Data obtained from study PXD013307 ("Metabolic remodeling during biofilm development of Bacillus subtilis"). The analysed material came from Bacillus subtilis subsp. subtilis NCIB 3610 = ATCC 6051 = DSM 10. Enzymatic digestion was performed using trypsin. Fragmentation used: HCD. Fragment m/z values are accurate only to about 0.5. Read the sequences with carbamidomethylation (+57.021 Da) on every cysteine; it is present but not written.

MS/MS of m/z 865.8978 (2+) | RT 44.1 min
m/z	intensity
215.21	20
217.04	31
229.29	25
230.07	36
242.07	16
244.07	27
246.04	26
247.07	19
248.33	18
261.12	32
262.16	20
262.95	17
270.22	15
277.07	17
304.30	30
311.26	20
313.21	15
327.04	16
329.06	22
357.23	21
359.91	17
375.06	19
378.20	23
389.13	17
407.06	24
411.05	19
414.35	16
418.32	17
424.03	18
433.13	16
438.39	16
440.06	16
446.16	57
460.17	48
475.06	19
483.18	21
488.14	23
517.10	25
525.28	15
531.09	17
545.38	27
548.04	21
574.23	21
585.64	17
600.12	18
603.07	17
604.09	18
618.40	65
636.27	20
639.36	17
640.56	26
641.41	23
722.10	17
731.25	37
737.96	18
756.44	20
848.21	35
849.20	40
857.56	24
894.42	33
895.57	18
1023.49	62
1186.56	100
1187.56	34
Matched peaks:
* 304.30 = y2 +ER
* 460.17 = y4 +GV
* 531.09 = y5 +A
* 618.40 = y6 +S
* 731.25 = y7 +L
* 894.42 = y8 +Y
* 1023.49 = y9 +E
* 1186.56 = y10 +Y
* 217.04 = b2 +SE
* 446.16 = b4 +ND
* 545.38 = b5 +V
* 313.21 = b3-H2O
* 517.10 = a5
* 895.57 = y8 iso1
* 1187.56 = y10 iso1
Best candidate: SENDVYEYLSAGVER, 99%
Mods: none | Calculated monoisotopic mass: 1729.7795 Da | Bond coverage: 10 of 14 | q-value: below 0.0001 | Source protein: 1-(5-phosphoribosyl)-5-[(5-phosphoribosylamino)methylideneamino] imidazole-4-carboxamide isomerase (hisA, O35006) | Taxon: Bacillus subtilis | Measured neutral mass: 1729.781 Da | Residues the ladder does not order: S1-E2, N3-D4, G12-V13, E14-R15